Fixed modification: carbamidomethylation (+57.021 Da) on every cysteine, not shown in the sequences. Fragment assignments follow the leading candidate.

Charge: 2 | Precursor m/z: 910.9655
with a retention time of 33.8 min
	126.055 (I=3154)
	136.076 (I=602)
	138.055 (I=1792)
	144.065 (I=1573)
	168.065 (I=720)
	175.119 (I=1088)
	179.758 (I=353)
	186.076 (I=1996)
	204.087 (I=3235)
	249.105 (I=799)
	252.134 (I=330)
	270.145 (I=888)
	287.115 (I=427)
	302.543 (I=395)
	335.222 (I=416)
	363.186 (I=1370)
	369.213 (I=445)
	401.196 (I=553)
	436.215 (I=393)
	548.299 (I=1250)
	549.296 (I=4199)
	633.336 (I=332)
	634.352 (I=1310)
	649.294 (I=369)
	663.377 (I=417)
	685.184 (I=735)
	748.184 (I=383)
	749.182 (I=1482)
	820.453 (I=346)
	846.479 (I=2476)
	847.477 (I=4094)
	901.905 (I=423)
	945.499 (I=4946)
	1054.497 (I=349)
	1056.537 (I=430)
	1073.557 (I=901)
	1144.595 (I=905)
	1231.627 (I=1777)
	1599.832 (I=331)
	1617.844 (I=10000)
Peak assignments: 175.119: y1; 436.215: y4; 634.352: y6; 945.499: y9; 1073.557: y10; 1144.595: y11; 1231.627: y12; 1056.537: y10-NH3; 270.145: b3-H2O; 369.213: b4-H2O; 138.055: oxonium HexNAc fragment; 144.065: oxonium HexNAc fragment; 168.065: oxonium HexNAc-2H2O; 186.076: oxonium HexNAc-H2O; 204.087: oxonium HexNAc; 1617.844: Y0
ID: VTSVSAQPVDVVSSSR, carrying O-linked sugar of composition HexNAc1 (+203.079 Da) at an undetermined site
Confidence in the match: 0.90
Precursor neutral mass: 1819.916 Da

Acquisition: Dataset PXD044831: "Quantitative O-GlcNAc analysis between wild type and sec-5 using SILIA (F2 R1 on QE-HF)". Species of origin: Arabidopsis thaliana. The study tests whether the O-GlcNAc transferase homolog SECRET AGENT (SEC) is a major contributor to protein O-GlcNAcylation in Arabidopsis. Wild-type and sec-5 mutant seedlings were metabolically labelled with 14N or 15N (SILIA), mixed, enriched for glycopeptides, fractionated and quantified at MS1 (DDA) and MS2 (PRM) levels. The sample: strain: Col-0; material: whole seedlings; time: 14 days growth; medium: Hoagland nitrogen-free medium with KNO3 (14N) or K15NO3 (15N); extract: LWAC O-GlcNAc glycopeptide enrichment, high-pH reverse-phase fraction; mixed conditions: wild type and sec-5 mutant (14N/15N label swap replicates F2 or R1). Proteins were subjected to digestion with trypsin. Which instrument and fragmentation? Q Exactive HF and HCD.